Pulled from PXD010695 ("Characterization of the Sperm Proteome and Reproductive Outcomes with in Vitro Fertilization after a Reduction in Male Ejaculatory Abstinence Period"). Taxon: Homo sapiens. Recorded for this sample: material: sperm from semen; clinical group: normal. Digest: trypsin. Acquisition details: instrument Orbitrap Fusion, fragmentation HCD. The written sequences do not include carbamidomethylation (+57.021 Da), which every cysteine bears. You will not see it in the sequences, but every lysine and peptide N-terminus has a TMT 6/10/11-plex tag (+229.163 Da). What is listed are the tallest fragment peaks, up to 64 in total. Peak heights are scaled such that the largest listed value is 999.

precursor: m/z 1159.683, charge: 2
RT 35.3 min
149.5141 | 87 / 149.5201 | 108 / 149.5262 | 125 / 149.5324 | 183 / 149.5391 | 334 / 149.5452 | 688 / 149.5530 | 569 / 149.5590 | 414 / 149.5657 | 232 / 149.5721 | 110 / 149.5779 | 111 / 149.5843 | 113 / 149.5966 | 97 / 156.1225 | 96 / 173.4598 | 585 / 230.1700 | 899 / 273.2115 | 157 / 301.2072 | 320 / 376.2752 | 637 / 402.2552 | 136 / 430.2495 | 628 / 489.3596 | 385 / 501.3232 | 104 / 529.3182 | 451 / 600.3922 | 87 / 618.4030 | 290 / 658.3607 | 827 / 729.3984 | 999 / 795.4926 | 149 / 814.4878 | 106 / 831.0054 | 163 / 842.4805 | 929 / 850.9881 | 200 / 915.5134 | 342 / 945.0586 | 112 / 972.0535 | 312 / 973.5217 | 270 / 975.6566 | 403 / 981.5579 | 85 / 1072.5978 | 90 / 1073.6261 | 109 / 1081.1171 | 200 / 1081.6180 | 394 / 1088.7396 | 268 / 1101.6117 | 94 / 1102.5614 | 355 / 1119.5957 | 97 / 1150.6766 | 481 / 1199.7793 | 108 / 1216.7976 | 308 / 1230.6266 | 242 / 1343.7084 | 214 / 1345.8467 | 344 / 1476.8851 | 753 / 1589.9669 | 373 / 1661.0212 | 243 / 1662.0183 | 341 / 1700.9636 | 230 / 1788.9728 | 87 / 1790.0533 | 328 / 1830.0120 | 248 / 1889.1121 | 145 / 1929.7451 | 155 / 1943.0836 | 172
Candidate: AEVEAIMEQLKELK (confidence 99%)
Modifications: only the fixed ones; Chemical formula: C95[13C]12H183N20[15N]3O30S; Calculated monoisotopic mass: 2317.3536 Da; Intensity explained: 73%; Organism: Homo sapiens; Observed mass: 2317.351 Da; Stretches of unproven order: none
Assigned peaks:
149.5141 | 87 n/a / 149.5201 | 108 n/a / 149.5262 | 125 n/a / 149.5324 | 183 n/a / 149.5391 | 334 n/a / 149.5452 | 688 n/a / 149.5530 | 569 n/a / 149.5590 | 414 n/a / 149.5657 | 232 n/a / 149.5721 | 110 n/a / 149.5779 | 111 n/a / 149.5843 | 113 n/a / 149.5966 | 97 n/a / 156.1225 | 96 n/a / 173.4598 | 585 n/a / 230.1700 | 899 whole tag / 273.2115 | 157 a1 / 301.2072 | 320 b1 / 376.2752 | 637 y1 / 402.2552 | 136 a2 / 430.2495 | 628 b2 / 489.3596 | 385 y2 / 501.3232 | 104 a3 / 529.3182 | 451 b3 / 600.3922 | 87 y3-18 / 618.4030 | 290 y3 / 658.3607 | 827 b4 / 729.3984 | 999 b5 / 795.4926 | 149 y9^2 / 814.4878 | 106 a6 / 831.0054 | 163 y10^2 / 842.4805 | 929 b6 / 850.9881 | 200 b11^2 / 915.5134 | 342 b12^2 / 945.0586 | 112 y12^2 / 972.0535 | 312 b13^2 / 973.5217 | 270 b7 / 975.6566 | 403 y4 / 981.5579 | 85 n/a / 1072.5978 | 90 n/a / 1073.6261 | 109 n/a / 1081.1171 | 200 n/a / 1081.6180 | 394 n/a / 1088.7396 | 268 y5 / 1101.6117 | 94 n/a / 1102.5614 | 355 b8 / 1119.5957 | 97 n/a / 1150.6766 | 481 precursor-18^2 / 1199.7793 | 108 y6-17 / 1216.7976 | 308 y6 / 1230.6266 | 242 b9 / 1343.7084 | 214 b10 / 1345.8467 | 344 y7 / 1476.8851 | 753 y8 / 1589.9669 | 373 y9 / 1661.0212 | 243 y10 / 1662.0183 | 341 y10 M+1 / 1700.9636 | 230 b11 / 1788.9728 | 87 n/a / 1790.0533 | 328 y11 / 1830.0120 | 248 b12 / 1889.1121 | 145 y12 / 1929.7451 | 155 n/a / 1943.0836 | 172 b13